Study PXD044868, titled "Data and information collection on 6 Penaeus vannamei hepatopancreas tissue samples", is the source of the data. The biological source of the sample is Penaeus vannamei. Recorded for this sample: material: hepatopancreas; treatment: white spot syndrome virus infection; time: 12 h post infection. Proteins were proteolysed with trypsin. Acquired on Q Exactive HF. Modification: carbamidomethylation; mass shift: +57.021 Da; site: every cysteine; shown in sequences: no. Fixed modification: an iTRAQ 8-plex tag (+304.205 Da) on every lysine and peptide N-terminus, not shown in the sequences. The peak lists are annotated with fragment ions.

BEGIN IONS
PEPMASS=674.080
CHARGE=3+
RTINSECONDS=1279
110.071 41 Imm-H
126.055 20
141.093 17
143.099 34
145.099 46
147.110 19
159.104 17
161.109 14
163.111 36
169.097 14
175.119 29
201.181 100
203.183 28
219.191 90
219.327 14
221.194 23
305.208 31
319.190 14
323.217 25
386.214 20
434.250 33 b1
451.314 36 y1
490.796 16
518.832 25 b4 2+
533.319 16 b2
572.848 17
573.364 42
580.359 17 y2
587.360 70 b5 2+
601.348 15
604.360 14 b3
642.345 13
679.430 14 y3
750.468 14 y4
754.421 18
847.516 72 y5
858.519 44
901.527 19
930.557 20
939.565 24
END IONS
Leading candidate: EVAKHPAVEK (confidence 0.99)
Modified residues: only the fixed ones; Theoretical neutral mass: 2019.2245 Da; Matched intensity: 30%; Backbone bonds with an ion: 9 of 9; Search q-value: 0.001; Protein's organism: Penaeus vannamei; Neutral mass: 2019.218 Da